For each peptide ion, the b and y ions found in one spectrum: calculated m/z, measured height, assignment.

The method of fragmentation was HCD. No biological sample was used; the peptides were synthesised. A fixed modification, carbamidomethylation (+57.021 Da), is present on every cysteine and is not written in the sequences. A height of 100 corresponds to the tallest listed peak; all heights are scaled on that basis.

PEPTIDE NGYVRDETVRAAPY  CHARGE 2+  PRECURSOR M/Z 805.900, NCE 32
172.072 13 b(2)
182.081 9 y(1)
279.134 100 y(2)
335.135 23 b(3)
434.203 4 b(4)
577.309 7 y(5)
589.302 5 y(10)^2+
590.305 7 b(5)
595.799 28 b(10)^2+
631.318 11 b(11)^2+
638.836 8 y(11)^2+
666.836 22 b(12)^2+
676.378 5 y(6)
705.331 18 b(6)
777.425 14 y(7)
834.374 10 b(7)
906.468 18 y(8)
1021.495 20 y(9)

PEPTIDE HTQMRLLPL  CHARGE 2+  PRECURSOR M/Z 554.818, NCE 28
229.155 100 y(2)
239.114 38 b(2)
327.661 3 b(5)^2+
342.239 4 y(3)
367.172 2 b(3)
384.203 10 b(6)^2+
440.745 53 b(7)^2+
489.271 18 b(8)^2+
611.424 3 y(5)
654.314 3 b(5)
742.464 10 y(6)
767.398 7 b(6)
870.523 57 y(7)
880.482 68 b(7)
971.571 68 y(8)

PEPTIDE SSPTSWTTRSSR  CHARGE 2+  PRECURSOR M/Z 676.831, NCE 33
175.071 8 b(2)
175.119 36 y(1)
262.151 2 y(2)
349.183 12 y(3)
373.172 5 b(4)
447.233 8 y(7)^2+
490.749 8 y(8)^2+
541.273 2 y(9)^2+
589.799 100 y(10)^2+
606.332 3 y(5)
633.315 18 y(11)^2+
707.379 7 y(6)
893.459 8 y(7)
980.491 3 y(8)
1004.480 5 b(9)
1178.591 13 y(10)

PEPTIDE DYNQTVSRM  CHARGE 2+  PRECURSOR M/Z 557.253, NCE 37
150.058 26 y(1)
279.098 31 b(2)
393.191 67 y(3)
492.260 58 y(4)
593.308 100 y(5)
721.366 46 y(6)
835.409 77 y(7)

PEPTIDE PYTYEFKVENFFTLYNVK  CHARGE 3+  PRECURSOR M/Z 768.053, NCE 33
147.113 50 y(1)
246.181 27 y(2)
261.123 100 b(2)
360.224 48 y(3)
362.171 39 b(3)
523.287 52 y(4)
525.234 4 b(4)
573.303 5 y(9)^2+
579.279 12 b(9)^2+
636.372 32 y(5)
654.277 21 b(5)
737.419 81 y(6)
751.406 20 y(12)^2+
801.345 21 b(6)
824.940 29 y(13)^2+
884.488 68 y(7)
889.462 13 y(14)^2+
890.435 5 b(14)^2+
929.440 7 b(7)
970.993 13 y(15)^2+
1021.517 25 y(16)^2+
1028.509 5 b(8)
1031.556 28 y(8)
1103.049 15 y(17)^2+
1145.599 24 y(9)
1157.551 13 b(9)
1274.642 48 y(10)
1373.710 33 y(11)
1501.805 5 y(12)

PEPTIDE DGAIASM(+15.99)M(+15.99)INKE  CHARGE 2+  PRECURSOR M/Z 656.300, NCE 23
148.060 7 y(1)
173.056 12 b(2)
244.093 85 b(3)
276.155 21 y(2)
357.177 40 b(4)
390.198 20 y(3)
428.214 19 b(5)
442.696 2 y(7)^2+
478.215 3 y(8)^2+
503.282 5 y(4)
515.246 4 b(6)
534.757 30 y(9)^2+
570.275 4 y(10)^2+
582.773 12 b(11)^2+
650.318 5 y(5)
662.281 3 b(7)
797.353 10 y(6)
809.317 6 b(8)
884.385 51 y(7)
922.401 11 b(9)
955.422 100 y(8)
1036.444 12 b(10)
1068.506 14 y(9)